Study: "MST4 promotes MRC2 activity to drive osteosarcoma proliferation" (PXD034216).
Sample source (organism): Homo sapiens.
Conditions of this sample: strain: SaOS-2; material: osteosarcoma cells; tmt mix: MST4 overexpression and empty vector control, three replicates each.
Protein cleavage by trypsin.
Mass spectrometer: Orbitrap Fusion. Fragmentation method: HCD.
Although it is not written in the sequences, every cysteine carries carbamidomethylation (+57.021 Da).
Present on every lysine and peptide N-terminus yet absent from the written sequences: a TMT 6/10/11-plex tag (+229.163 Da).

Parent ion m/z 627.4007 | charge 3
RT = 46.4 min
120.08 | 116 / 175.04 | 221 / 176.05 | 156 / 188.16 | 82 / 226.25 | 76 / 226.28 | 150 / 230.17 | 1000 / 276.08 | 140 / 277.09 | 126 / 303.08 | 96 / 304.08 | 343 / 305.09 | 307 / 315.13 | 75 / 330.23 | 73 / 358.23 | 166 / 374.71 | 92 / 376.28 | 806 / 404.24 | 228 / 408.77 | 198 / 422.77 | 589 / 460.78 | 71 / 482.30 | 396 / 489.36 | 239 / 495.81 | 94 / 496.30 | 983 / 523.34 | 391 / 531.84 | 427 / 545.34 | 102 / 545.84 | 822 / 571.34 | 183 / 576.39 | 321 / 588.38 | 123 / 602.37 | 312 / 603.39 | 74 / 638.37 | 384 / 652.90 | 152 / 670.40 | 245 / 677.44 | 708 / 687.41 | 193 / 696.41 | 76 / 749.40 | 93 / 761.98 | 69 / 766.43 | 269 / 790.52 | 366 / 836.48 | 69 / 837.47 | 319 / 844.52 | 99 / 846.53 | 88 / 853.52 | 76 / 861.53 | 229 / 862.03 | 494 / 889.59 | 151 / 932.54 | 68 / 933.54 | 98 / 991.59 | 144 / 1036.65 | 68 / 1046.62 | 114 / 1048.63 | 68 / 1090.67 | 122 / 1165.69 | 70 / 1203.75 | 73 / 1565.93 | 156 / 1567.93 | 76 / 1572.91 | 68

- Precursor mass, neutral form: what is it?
  It comes to 1879.180 Da, via (m/z − 1.00728) × 3.

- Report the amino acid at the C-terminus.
  Lysine (K)

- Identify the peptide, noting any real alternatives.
  QKEFVITSLK
Posterior probability: 99%

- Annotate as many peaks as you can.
  376.28 y1; 489.36 y2; 576.39 y3; 677.44 y4; 790.52 y5; 889.59 y6; 1036.65 y7; 1165.69 y8; 761.98 y9 2+; 358.23 b1; 844.52 b3; 422.77 b3 2+; 991.59 b4; 496.30 b4 2+; 1090.67 b5; 545.84 b5 2+; 1203.75 b6; 602.37 b6 2+; 652.90 b7 2+; 696.41 b8 2+; 687.41 b8-H2O 2+; 330.23 a1; 120.08 Imm-F; 230.17 intact tag

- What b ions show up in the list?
  b1, b3, b4, b5, b6, b7 and b8.

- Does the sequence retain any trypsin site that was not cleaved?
  1 missed: after K2.